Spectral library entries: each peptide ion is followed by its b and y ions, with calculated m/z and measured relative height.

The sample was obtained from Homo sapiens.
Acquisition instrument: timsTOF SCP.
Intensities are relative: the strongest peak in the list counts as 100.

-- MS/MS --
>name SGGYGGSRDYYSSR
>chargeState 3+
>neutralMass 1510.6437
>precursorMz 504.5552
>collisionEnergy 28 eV
Peak m/z	intensity	Annotation
262.1510	2	y(2)
338.1585	7	y(5) 2+
349.1830	11	y(3)
365.1456	2	b(4)
422.1670	2	b(5)
473.7225	7	y(7) 2+
479.1885	2	b(6)
512.2463	8	y(4)
517.2385	9	y(8) 2+
545.7493	26	y(9) 2+
574.2599	100	y(10) 2+
655.7916	25	y(11) 2+
675.3097	13	y(5)
684.3024	51	y(12) 2+
712.8131	41	y(13) 2+
722.3217	3	b(8)
790.3366	3	y(6)
837.3486	4	b(9)

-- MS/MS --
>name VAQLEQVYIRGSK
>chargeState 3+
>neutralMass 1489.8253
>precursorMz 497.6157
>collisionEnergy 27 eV
Peak m/z	intensity	Annotation
224.1373	14	y(4) 2+
291.1663	22	y(3)
299.1714	23	b(3)
362.2110	46	y(6) 2+
411.7452	18	y(7) 2+
412.2554	12	b(4)
447.2674	30	y(4)
475.7745	59	y(8) 2+
540.2958	40	y(9) 2+
541.2980	14	b(5)
560.3515	42	y(5)
596.8379	100	y(10) 2+
660.8671	23	y(11) 2+
669.3566	20	b(6)
696.3857	54	y(12) 2+
723.4148	41	y(6)
768.4250	12	b(7)
822.4832	19	y(7)
950.5418	22	y(8)
1044.5724	12	b(9)
1079.5844	5	y(9)
1192.6685	3	y(10)

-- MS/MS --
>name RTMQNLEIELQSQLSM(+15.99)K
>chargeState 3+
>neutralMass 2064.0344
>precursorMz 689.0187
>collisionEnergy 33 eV
Peak m/z	intensity	Annotation
381.1802	71	y(3)
389.1966	67	b(3)
437.2160	88	b(7) 2+
475.7524	84	y(8) 2+
493.7580	81	b(8) 2+
494.2643	87	y(4)
517.2551	65	b(4)
614.8214	45	b(10) 2+
631.2980	76	b(5)
678.8506	58	b(11) 2+
709.3549	38	y(6)
722.3666	43	b(12) 2+
744.3821	39	b(6)
837.4135	72	y(7)
873.4247	100	b(7)
950.4976	36	y(8)
986.5088	72	b(8)
1079.5402	57	y(9)
1115.5514	62	b(9)
1228.6354	49	b(10)

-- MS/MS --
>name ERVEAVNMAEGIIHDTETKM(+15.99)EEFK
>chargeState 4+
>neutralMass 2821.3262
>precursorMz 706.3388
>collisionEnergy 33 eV
Peak m/z	intensity	Annotation
385.2194	65	b(3)
500.7477	66	b(9) 2+
514.2620	34	b(4)
552.2664	75	y(4)
565.2690	59	b(10) 2+
585.2991	48	b(5)
593.7797	24	b(11) 2+
684.3675	91	b(6)
706.8638	100	b(13) 2+
798.4105	35	b(7)
818.8980	56	y(13) 2+
847.4087	47	y(14) 2+
911.9300	65	y(15) 2+
929.4509	30	b(8)
1129.5306	22	b(10)

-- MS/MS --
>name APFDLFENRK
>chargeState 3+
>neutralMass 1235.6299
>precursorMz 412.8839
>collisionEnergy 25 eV
Peak m/z	intensity	Annotation
347.1876	78	y(5) 2+
417.2568	60	y(3)
461.2431	100	y(7) 2+
534.7773	68	y(8) 2+
546.2994	49	y(4)
693.3679	17	y(5)
921.4789	58	y(7)

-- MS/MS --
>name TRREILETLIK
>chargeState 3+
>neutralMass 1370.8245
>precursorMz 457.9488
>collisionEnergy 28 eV
Peak m/z	intensity	Annotation
260.1969	21	y(2)
385.2376	46	b(6) 2+
414.2572	24	b(3)
449.7589	68	b(7) 2+
474.3286	26	y(4)
500.2827	100	b(8) 2+
556.8248	82	b(9) 2+
613.3668	34	b(10) 2+
829.5393	31	y(7)

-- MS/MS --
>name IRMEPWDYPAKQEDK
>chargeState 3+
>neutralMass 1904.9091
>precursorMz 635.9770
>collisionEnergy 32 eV
Peak m/z	intensity	Annotation
262.1397	32	y(2)
265.6414	39	b(4) 2+
391.1823	24	y(3)
401.2329	28	b(3)
408.2165	81	y(7) 2+
464.7209	29	b(7) 2+
489.7482	38	y(8) 2+
519.2409	26	y(4)
530.2755	40	b(4)
546.2526	67	b(8) 2+
627.3283	26	b(5)
630.2975	58	b(10) 2+
647.3359	14	y(5)
718.3730	18	y(6)
758.3743	31	b(12) 2+
813.4076	16	b(6)
815.4258	100	y(7)
880.4091	33	b(14) 2+
928.4346	57	b(7)
978.4891	12	y(8)
1091.4979	40	b(8)
1093.5160	9	y(9)

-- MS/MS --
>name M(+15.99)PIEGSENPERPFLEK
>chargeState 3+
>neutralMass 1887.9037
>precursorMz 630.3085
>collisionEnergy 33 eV
Peak m/z	intensity	Annotation
276.1554	38	y(2)
358.1795	70	b(3)
389.2395	54	y(3)
395.2345	93	y(6) 2+
487.2221	40	b(4)
508.2822	60	y(8) 2+
565.3036	56	y(9) 2+
629.8250	100	y(10) 2+
631.2756	40	b(6)
633.3607	55	y(5)
701.8517	63	y(12) 2+
760.3182	25	b(7)
766.3730	53	y(13) 2+
822.9150	42	y(14) 2+
871.4414	53	y(15) 2+
874.3611	31	b(8)
1015.5571	60	y(8)
1129.6000	15	y(9)
1256.5576	49	b(11)
1258.6426	33	y(10)

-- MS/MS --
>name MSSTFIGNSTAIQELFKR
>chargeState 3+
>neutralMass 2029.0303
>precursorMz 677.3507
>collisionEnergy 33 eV
Peak m/z	intensity	Annotation
303.2139	58	y(2)
563.3664	75	y(4)
596.8379	100	y(10) 2+
682.3701	80	y(12) 2+
692.4090	52	y(5)
738.9121	70	y(13) 2+
812.4463	98	y(14) 2+
820.4676	90	y(6)
862.9702	79	y(15) 2+
906.4861	79	y(16) 2+
933.5516	30	y(7)
950.0021	90	y(17) 2+
1004.5887	42	y(8)

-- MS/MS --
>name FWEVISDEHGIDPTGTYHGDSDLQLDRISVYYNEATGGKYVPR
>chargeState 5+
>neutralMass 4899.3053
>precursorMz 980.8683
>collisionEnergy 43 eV
Peak m/z	intensity	Annotation
334.1550	43	b(2)
463.1976	57	b(3)
474.7667	100	y(9) 2+
534.3035	52	y(4)
562.2660	59	b(4)
572.2589	96	b(9) 2+
596.3094	68	y(11) 2+
662.3984	40	y(5)
675.3501	53	b(5)
719.4199	61	y(6)
762.3821	92	b(6)
776.4413	50	y(7)
1042.9711	49	b(18) 2+
1077.5687	81	y(10)